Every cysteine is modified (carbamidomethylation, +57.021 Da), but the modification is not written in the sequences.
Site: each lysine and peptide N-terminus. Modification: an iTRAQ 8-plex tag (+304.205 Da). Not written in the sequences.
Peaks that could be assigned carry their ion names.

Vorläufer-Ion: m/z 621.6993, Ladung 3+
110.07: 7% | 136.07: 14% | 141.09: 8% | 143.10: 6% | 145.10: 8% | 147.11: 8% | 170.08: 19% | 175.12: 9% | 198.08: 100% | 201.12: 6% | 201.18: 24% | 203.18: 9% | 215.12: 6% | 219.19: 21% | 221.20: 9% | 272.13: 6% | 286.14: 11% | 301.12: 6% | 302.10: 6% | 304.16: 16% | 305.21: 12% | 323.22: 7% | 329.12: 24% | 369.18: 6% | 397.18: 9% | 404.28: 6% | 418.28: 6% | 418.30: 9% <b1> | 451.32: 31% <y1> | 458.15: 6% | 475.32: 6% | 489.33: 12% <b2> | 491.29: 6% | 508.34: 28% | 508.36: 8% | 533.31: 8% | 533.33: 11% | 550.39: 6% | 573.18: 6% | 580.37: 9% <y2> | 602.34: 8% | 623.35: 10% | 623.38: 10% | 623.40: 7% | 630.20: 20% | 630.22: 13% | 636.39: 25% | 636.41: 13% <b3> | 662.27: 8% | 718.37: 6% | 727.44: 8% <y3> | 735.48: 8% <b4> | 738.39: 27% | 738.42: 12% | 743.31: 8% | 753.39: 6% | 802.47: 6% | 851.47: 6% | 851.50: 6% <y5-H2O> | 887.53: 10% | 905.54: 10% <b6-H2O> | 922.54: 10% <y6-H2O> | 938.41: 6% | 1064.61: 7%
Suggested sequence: LAFVTSAAAFEK
Probability correct: 99%
Next best: nothing close
Modifications: only the fixed ones | Elemental formula: C73[13C]14H139N19[15N]2O23 | Explained intensity: 15% | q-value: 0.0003 | Neutral mass: 1862.076 Da | Order not fixed by the main ion series: T5-A9

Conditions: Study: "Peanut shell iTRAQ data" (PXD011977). Material from Arachis hypogaea was analysed. Sample conditions: run type: fraction series; material: shell; extract: high-pH reversed-phase peptide fraction; itraq channels: mixed treatment conditions. Cleavage enzyme: trypsin. The measurements were made on TripleTOF 5600.